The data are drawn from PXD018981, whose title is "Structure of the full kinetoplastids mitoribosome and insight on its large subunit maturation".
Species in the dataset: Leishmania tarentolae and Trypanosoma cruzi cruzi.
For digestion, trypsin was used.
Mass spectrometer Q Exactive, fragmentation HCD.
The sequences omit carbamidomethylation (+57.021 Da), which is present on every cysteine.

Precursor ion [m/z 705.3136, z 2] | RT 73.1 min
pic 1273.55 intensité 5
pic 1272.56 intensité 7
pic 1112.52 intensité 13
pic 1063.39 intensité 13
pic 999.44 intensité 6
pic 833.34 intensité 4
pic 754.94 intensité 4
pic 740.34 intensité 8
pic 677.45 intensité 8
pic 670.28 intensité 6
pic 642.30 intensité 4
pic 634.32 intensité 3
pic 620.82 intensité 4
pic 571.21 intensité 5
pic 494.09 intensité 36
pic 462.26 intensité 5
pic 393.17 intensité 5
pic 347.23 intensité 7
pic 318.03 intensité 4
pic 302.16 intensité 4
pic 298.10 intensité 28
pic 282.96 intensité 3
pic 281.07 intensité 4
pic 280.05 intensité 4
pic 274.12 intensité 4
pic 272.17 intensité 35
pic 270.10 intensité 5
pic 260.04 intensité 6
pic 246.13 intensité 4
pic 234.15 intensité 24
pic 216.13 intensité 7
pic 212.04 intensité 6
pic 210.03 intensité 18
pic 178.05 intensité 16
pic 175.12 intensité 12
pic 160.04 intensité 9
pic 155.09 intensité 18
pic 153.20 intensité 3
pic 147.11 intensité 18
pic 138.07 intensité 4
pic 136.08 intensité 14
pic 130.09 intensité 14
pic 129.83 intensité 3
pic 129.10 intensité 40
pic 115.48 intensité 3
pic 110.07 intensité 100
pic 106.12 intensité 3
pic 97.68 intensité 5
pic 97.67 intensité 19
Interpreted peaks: 147.11 is y1 +K | 234.15 is y2 +S | 347.23 is y3 +L | 462.26 is y4 +D | 740.34 is y6 +YD | 999.44 is y8 +CV | 1112.52 is y9 +L | 1272.56 is y10 +C | 298.10 is b2 +HC | 571.21 is b4 +LC | 670.28 is b5 +V | 833.34 is b6 +Y | 1063.39 is b8 +DD | 129.10 is y1-H2O | 130.09 is y1-NH3 | 216.13 is y2-H2O | 393.17 is b3-H2O | 270.10 is a2 | 246.13 is int. CL-CO | 274.12 is int. CL | 110.07 is imm. H | 136.08 is imm. Y
Plausible peptides:
- HCLCVYDDLSK (0.99)
Mods: only the fixed ones | Molecular formula: C59H92N16O20S2 | Precursor error: +0.8 ppm | Bonds covered: 10 of 10 | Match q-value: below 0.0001